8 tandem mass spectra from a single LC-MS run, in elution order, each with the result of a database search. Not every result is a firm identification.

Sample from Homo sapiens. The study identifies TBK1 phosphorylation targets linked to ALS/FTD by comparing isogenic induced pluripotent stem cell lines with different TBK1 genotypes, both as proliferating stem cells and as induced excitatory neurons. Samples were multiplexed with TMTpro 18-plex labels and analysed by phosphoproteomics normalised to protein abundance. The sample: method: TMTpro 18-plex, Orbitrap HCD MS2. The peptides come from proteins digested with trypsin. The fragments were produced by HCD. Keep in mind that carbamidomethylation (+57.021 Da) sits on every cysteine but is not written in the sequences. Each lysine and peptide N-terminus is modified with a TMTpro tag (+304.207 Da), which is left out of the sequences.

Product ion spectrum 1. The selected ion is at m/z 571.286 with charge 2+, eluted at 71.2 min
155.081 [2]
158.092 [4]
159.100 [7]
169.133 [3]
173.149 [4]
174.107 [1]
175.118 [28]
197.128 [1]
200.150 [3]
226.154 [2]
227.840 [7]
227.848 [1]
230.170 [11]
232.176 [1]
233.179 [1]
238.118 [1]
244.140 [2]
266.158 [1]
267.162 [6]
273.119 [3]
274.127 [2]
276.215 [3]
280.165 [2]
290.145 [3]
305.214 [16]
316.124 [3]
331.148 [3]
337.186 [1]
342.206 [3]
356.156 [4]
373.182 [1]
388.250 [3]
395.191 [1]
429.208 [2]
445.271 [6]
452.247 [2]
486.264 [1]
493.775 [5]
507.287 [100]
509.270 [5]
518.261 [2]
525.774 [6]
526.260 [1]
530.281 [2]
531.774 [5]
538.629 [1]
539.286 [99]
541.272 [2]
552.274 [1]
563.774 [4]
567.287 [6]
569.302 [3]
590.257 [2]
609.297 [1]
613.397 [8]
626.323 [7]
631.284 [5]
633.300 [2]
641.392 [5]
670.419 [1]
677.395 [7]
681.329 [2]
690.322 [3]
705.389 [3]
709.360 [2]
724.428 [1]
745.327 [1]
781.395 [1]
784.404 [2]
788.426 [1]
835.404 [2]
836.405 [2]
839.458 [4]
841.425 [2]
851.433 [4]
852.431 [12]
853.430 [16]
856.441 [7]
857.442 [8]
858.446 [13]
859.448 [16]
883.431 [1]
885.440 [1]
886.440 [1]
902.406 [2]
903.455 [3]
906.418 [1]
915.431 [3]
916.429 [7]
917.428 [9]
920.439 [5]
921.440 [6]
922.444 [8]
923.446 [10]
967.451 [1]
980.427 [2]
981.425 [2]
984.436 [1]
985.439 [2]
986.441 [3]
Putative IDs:
- M(ox)GPVM(ox)DR - 0.90
Formula: C40[13C]7H81N11[15N]2O15S2 | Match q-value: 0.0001
Fragment assignments: 539.286 precursor-CH4SO++ | 175.118 y1 | 305.214 whole tag | 852.431 b5 | 626.323 y6-CH4SO | 677.395 a4 | 445.271 b2-CH4SO | 641.392 b4-CH4SO | 509.270 b2 | 158.092 y1-NH3 | 690.322 y6 | 273.119 y2-NH3 | 705.389 b4 | 290.145 y2 | 569.302 y5-CH4SO | 903.455 b6-CH4SO | 452.247 b1 | 633.300 y5 | 788.426 b5-CH4SO | 373.182 y3-CH4SO | 967.451 b6

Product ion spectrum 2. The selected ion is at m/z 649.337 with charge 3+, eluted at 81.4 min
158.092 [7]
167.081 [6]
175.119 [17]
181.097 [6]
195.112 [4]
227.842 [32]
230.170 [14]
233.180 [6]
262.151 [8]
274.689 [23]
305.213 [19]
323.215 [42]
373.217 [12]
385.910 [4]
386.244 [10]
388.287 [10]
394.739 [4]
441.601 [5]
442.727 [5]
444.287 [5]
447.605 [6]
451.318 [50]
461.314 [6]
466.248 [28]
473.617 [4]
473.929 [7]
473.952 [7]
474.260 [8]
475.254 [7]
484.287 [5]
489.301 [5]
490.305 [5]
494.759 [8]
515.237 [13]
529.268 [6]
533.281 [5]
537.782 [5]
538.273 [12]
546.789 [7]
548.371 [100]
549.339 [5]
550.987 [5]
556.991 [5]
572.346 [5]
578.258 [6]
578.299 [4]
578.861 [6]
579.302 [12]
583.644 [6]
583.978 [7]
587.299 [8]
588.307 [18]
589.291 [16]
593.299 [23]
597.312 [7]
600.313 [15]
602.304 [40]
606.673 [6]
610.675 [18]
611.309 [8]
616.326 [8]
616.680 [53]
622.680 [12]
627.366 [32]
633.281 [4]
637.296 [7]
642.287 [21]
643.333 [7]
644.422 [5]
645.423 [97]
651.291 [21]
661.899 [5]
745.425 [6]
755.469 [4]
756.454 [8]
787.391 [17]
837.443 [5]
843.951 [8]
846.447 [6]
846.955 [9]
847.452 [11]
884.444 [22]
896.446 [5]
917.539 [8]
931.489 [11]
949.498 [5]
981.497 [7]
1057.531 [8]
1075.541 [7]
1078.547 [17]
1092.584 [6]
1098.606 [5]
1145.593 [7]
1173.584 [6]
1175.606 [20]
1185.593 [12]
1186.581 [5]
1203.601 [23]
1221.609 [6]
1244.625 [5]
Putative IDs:
- RQSS(ph)ADGSQPPK - 0.75
- RQS(ph)SADGSQPPK - 0.25
Fragment assignments (best match): 548.371 y2 | 645.423 y3 | 616.680 precursor-H3PO4+++ | 451.318 y1 | 323.215 y3++ | 602.304 b9-H3PO4++ | 466.248 b6-H3PO4++ | 1203.601 b9-H3PO4 | 274.689 y2++ | 642.287 b9-H2O++ | 651.291 b9++ | 305.213 whole tag | 515.237 b6++ | 538.273 b8-H3PO4++ | 373.217 b4-H3PO4++ | 931.489 b6-H3PO4 | 756.454 y4-NH3 | 494.759 b7-H3PO4++ | 917.539 y6 | 643.333 precursor-H2O+++ | 1075.541 b8-H3PO4 | 461.314 b1 | 578.258 b8-H2O++ | 745.425 b4-H3PO4 | 572.346 b2-NH3 | 195.112 PP internal | 755.469 y4-H2O

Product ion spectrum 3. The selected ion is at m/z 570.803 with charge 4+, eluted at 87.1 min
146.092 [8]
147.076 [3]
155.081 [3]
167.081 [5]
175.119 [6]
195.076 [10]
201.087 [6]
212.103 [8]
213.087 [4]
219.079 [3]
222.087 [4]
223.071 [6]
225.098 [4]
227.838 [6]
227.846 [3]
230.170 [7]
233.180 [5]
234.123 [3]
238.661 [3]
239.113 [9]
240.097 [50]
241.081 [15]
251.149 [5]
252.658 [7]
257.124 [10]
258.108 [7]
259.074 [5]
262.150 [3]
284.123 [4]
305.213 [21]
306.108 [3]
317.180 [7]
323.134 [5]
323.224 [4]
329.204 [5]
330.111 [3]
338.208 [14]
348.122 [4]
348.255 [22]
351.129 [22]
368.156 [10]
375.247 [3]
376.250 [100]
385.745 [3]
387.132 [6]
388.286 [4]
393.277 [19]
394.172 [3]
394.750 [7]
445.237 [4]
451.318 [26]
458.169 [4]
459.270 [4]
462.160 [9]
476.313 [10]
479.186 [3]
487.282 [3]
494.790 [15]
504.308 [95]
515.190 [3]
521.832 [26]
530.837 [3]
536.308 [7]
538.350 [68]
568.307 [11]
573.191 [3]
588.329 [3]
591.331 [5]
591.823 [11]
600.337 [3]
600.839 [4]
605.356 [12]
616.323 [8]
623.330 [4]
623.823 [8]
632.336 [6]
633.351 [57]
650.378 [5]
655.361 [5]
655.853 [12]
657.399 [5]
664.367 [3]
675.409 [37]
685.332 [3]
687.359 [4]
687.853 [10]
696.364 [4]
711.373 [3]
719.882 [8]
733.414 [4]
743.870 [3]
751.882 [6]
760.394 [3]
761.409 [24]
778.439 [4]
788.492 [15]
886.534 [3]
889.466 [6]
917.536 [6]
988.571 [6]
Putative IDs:
- AQEQQQQM(ox)AELHSK - 0.99
Formula: C83[13C]14H160N24[15N]4O32S | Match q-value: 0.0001
Fragment assignments: 376.250 b1 | 504.308 b2 | 538.350 y2 | 633.351 b3 | 240.097 QE-H2O internal | 675.409 y3 | 451.318 y1 | 761.409 b4 | 348.255 a1 | 305.213 whole tag | 494.790 y6++ | 788.492 y4 | 338.208 y3++ | 605.356 a3 | 568.307 y7++ | 257.124 QQ internal | 476.313 a2 | 687.853 y9-NH3++ | 616.323 b3-NH3 | 623.823 y8-NH3++ | 536.308 y7-CH4SO++ | 394.750 y4++ | 258.108 QE internal | 917.536 y5 | 632.336 y8++ | 751.882 y10-NH3++ | 988.571 y6 | 201.087 AE internal | 889.466 b5 | 251.149 LH internal | 329.204 y3-H2O++ | 657.399 y3-H2O | 733.414 a4 | 348.122 M(ox)AE internal | 459.270 y5++ | 623.330 y8-H2O++ | 225.098 HS internal | 696.364 y9++ | 687.359 y9-H2O++ | 330.111 M(ox)AE-H2O internal | 760.394 y10++ | 219.079 M(ox)A internal | 385.745 y4-H2O++ | 487.282 b2-NH3 | 600.337 y8-CH4SO++ | 664.367 y9-CH4SO++

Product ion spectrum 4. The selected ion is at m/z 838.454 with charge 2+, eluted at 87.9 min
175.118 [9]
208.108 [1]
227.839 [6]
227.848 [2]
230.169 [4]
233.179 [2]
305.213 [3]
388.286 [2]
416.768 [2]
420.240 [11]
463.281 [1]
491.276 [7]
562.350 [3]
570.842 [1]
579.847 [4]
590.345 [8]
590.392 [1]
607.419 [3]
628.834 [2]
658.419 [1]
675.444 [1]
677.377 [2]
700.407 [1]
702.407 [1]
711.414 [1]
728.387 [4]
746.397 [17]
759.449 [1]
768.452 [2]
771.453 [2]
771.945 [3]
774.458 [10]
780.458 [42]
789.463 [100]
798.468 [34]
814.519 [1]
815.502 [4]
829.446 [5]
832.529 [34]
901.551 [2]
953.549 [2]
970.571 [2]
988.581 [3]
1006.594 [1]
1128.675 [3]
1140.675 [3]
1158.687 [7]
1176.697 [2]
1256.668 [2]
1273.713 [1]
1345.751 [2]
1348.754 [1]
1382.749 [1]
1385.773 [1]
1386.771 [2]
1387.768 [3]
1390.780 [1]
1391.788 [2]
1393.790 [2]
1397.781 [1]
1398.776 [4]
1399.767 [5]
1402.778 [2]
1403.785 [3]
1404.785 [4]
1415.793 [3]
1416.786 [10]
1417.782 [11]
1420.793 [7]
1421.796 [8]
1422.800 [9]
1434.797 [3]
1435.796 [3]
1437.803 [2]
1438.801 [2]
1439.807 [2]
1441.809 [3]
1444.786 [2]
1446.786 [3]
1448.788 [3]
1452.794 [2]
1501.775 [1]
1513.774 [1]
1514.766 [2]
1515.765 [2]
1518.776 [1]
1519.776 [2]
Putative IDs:
- DAVSS(ph)PQKR - 0.99
Formula: C56[13C]14H121N16[15N]4O24P | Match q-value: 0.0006
Fragment assignments: 789.463 precursor-H3PO4++ | 832.529 y4 | 746.397 b5-H3PO4 | 420.240 b1 | 175.118 y1 | 590.345 b3 | 491.276 b2 | 1158.687 y8-H3PO4 | 829.446 precursor-H2O++ | 815.502 y4-NH3 | 579.847 y8-H3PO4++ | 988.581 y6-H3PO4 | 305.213 whole tag | 607.419 y2 | 562.350 a3 | 1256.668 y8 | 901.551 y5-H3PO4 | 416.768 y4++ | 628.834 y8++ | 677.377 b4 | 463.281 a2 | 702.407 b8-H3PO4++ | 658.419 PQK internal | 814.519 y4-H2O | 590.392 y2-NH3 | 1501.775 b8

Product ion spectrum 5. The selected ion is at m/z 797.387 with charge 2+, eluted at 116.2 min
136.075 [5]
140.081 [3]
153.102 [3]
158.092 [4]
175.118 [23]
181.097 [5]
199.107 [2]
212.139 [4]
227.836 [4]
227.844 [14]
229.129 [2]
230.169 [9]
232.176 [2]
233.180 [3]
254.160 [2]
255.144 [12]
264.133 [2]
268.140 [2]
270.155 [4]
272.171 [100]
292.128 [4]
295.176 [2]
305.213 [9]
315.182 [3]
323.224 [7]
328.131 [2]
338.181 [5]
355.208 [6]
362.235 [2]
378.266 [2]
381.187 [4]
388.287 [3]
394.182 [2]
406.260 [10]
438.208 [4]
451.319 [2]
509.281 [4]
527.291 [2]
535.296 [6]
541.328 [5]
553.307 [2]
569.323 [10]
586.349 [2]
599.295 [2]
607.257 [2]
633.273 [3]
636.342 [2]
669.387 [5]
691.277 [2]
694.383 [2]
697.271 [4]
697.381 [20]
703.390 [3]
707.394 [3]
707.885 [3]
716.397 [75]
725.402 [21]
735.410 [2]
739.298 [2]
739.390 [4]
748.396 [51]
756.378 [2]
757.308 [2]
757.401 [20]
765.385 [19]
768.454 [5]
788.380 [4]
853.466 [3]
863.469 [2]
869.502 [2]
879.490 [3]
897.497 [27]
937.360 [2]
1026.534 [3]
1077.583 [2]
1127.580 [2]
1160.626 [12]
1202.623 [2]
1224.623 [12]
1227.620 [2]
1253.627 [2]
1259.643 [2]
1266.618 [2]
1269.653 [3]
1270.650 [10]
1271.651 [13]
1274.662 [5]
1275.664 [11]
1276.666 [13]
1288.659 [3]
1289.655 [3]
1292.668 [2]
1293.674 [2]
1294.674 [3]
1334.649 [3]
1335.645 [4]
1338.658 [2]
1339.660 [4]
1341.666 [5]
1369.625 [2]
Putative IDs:
- TYQVTPM(ox)T(ph)PR - 0.99
Formula: C60[13C]7H110N15[15N]2O23PS | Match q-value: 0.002
Fragment assignments: 272.171 y2 | 748.396 precursor-H3PO4++ | 897.497 b5 | 175.118 y1 | 697.381 b3 | 765.385 precursor-CH4SO++ | 1224.623 b8-H3PO4 | 255.144 y2-NH3 | 406.260 b1 | 569.323 b2 | 305.213 whole tag | 355.208 y3-H3PO4 | 541.328 a2 | 181.097 TP-H2O internal | 669.387 a3 | 136.075 immonium Y | 788.380 precursor-H2O++ | 158.092 y1-NH3 | 292.128 YQ internal | 697.271 y5 | 879.490 b5-H2O | 633.273 y5-CH4SO | 264.133 YQ-CO internal | 254.160 y2-H2O | 378.266 a1 | 199.107 TP internal | 599.295 y5-H3PO4 | 869.502 a5 | 1077.583 b7-CH4SO

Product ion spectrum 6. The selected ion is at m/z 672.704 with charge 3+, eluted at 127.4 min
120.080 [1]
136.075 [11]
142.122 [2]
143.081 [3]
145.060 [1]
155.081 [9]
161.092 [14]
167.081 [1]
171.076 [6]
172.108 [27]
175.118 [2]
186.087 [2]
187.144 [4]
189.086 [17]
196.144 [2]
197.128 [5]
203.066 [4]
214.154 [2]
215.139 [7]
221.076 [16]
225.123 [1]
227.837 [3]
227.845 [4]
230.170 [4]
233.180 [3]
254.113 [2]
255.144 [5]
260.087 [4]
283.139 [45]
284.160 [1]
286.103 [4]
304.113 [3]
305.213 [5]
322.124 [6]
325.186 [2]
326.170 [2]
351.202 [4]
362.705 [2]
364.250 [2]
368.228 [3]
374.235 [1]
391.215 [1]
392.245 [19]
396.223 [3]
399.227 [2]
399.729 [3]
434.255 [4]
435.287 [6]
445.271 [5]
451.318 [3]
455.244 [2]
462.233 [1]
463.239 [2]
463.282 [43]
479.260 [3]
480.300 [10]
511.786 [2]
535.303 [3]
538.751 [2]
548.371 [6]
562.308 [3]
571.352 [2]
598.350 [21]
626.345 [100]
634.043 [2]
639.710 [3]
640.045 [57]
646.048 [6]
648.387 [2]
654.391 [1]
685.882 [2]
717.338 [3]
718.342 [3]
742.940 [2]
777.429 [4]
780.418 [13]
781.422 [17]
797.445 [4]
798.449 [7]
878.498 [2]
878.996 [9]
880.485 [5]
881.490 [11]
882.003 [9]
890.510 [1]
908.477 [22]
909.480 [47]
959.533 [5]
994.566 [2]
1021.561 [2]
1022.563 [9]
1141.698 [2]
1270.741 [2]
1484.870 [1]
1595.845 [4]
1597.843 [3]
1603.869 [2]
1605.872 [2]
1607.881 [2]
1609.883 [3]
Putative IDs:
- ETIELS(ph)PTGRPK - 0.90
Formula: C73[13C]14H149N18[15N]4O29P | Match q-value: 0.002
Fragment assignments: 640.045 precursor-H3PO4+++ | 480.300 y6++ | 548.371 y2 | 959.533 b6-H3PO4 | 305.213 whole tag | 777.429 b4 | 434.255 b1 | 451.318 y1 | 535.303 b2 | 685.882 b10-H3PO4++ | 571.352 y8-H3PO4++ | 1270.741 y9-H3PO4 | 648.387 b3 | 1141.698 y8-H3PO4 | 742.940 y11-H3PO4++ | 1484.870 y11-H3PO4 | 890.510 b5

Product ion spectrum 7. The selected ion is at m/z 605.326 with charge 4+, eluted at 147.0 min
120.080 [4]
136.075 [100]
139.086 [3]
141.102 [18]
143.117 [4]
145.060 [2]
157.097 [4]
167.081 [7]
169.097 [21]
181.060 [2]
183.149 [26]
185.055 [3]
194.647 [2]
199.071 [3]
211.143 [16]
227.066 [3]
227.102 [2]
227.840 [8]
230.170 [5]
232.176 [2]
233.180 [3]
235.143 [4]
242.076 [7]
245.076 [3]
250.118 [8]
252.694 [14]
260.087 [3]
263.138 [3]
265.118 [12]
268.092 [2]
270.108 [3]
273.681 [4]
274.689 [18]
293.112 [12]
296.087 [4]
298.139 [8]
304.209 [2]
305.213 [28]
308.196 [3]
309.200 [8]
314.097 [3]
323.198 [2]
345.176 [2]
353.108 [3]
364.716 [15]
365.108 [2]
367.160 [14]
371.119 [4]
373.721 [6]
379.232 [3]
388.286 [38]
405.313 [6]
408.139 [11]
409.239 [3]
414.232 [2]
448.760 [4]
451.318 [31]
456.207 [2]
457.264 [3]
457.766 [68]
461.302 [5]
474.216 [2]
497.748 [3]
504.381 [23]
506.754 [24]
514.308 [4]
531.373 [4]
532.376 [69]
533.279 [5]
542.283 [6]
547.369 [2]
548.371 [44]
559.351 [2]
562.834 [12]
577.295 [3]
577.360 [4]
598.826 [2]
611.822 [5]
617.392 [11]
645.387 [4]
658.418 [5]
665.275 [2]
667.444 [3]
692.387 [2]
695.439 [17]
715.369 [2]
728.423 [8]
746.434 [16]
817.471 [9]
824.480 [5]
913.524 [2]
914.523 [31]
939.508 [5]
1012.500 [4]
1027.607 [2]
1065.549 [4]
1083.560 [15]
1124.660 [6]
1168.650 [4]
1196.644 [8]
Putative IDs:
- CRLT(ph)PLPHEDGPLPK - 0.90
Formula: C92[13C]14H175N24[15N]4O31PS | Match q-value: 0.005
Fragment assignments: 457.766 b5-H3PO4++ | 548.371 y2 | 914.523 b5-H3PO4 | 451.318 y1 | 305.213 whole tag | 506.754 b5++ | 274.689 y2++ | 562.834 b7-H3PO4++ | 817.471 b4-H3PO4 | 1196.644 y8 | 1124.660 b7-H3PO4 | 611.822 b7++ | 514.308 b6-H3PO4++ | 1012.500 b5 | 409.239 b4-H3PO4++ | 457.264 y6-NH3++ | 308.196 PLP internal | 270.108 DGP internal | 497.748 b5-H2O++ | 913.524 y6-NH3 | 1027.607 b6-H3PO4 | 598.826 y8++

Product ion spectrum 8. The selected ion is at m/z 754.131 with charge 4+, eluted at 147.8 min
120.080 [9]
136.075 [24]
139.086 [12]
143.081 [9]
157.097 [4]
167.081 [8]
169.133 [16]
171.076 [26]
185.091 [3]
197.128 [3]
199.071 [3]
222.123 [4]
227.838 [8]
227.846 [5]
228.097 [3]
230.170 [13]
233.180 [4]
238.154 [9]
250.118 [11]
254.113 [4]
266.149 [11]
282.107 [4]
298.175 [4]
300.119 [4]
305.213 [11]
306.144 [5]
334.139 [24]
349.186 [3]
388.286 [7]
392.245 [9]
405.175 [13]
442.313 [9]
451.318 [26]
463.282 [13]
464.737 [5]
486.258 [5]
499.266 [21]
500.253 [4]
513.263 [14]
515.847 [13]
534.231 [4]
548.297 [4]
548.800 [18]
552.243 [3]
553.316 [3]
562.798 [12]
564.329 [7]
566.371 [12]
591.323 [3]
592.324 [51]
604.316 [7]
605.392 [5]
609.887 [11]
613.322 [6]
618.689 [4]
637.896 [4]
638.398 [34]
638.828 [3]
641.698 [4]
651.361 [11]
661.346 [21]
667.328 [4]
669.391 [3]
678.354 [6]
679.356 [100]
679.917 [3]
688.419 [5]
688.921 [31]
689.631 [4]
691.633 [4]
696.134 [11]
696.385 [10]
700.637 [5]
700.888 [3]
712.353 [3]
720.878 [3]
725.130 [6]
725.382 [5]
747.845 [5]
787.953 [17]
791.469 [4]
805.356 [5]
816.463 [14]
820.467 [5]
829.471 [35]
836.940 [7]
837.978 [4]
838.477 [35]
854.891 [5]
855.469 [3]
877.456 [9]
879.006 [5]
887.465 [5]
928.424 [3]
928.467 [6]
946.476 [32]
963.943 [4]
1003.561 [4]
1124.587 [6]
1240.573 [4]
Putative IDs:
- SAESPTS(ph)PVTS(ph)ETGSTFKK - 0.80
- SAESPTS(ph)PVTSET(ph)GSTFKK - 0.15
Fragment assignments (best match): 679.356 b4 | 592.324 b3 | 838.477 y10-H3PO4++ | 638.398 y6++ | 946.476 b7-H3PO4 | 688.921 y7++ | 451.318 y1 | 661.346 b4-H2O | 787.953 y9-H3PO4++ | 169.133 PV-CO internal | 463.282 b2 | 515.847 y3++ | 566.371 y4++ | 651.361 a4 | 305.213 whole tag | 609.887 y5++ | 120.080 immonium F | 877.456 b6 | 442.313 y2++ | 392.245 b1 | 167.081 SP-H2O internal | 564.329 a3 | 836.940 y9++ | 887.465 y10++ | 1240.573 b9 | 298.175 PVT internal | 157.097 SP-CO internal | 197.128 PV internal | 679.917 y7-H2O++ | 185.091 SP internal